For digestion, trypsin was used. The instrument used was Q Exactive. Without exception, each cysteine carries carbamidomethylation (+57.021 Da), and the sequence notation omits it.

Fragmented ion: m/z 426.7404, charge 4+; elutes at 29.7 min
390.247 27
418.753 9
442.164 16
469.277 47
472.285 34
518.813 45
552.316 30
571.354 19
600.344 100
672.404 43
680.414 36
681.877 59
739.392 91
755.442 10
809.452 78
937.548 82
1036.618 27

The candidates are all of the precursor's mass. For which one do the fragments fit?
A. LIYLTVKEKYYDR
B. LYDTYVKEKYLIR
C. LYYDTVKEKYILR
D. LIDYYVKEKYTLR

LIDYYVKEKYTLR, choice D.

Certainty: 0.99
Matched peaks:
442.164	int(DYY)
469.277	y7^2
518.813	y8^2
552.316	y4
600.344	y9^2
680.414	y5
681.877	y10^2
739.392	y11^2
809.452	y6
937.548	y7
1036.618	y8